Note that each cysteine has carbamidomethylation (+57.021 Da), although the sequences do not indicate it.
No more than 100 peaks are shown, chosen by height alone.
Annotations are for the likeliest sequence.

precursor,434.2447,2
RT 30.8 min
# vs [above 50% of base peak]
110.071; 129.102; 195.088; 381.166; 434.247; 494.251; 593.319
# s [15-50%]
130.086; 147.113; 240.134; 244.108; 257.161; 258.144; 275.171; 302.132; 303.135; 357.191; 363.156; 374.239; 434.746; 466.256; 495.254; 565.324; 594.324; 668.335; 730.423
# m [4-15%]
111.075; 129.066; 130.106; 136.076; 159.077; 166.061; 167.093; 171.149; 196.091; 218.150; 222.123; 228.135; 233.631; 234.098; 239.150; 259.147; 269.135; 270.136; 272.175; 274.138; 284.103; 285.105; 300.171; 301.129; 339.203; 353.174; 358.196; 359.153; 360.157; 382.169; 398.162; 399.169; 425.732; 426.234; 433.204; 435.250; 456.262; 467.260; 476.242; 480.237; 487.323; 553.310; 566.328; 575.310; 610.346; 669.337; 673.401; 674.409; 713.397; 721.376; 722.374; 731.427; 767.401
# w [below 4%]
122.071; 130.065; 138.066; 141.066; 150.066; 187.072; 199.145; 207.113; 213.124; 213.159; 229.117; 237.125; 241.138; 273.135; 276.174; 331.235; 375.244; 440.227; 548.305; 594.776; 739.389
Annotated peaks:
y1 +K 147.113
y2 +Q 275.171
y3 +V 374.239
y4 +I 487.323
y5 +W 673.401
y6 +G 730.423
b2 +HG 195.088
b3 +W 381.166
b4 +I 494.251
b5 +V 593.319
b6 +Q 721.376
y1-H2O 129.102
y1-NH3 130.086
y2-H2O 257.161
y2-NH3 258.144
y6-NH3 713.397
b3-H2O 363.156
b4-H2O 476.242
b5-H2O 575.310
a2 167.093
a3 353.174
a4 466.256
a5 565.324
p-NH3 2+ 425.732
p 2+ 434.247
int. IV 213.159
int. VQ 228.135
int. GW 244.108
int. WI-CO 272.175
int. WI 300.171
int. GWI 357.191
int. GWIV 456.262
imm H 110.071
imm H M+1 111.075
y1-H2O M+1 130.106
b2 M+1 196.091
y2-NH3 M+1 259.147
y2 M+1 276.174
int. GWI M+1 358.196
y3 M+1 375.244
b3 M+1 382.169
p-NH3 2+ M+1 426.234
p 2+ M+1 434.746
p 2+ M+2 435.250
a4 M+1 467.260
b4 M+1 495.254
a5 M+1 566.328
b5 M+1 594.324
y5 M+1 674.409
b6 M+1 722.374
y6 M+1 731.427
Call: HGWIVQK
Probability correct: 0.99
Modified residues: none; Chemical formula: C41H62N12O9; Bond coverage: 6 of 6; Source protein: Glycolipid transfer protein (GLTP, Q9NZD2); Position in protein: 140-146; Observed mass: 866.475 Da

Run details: Sample origin: Homo sapiens. Peptides were fragmented with HCD.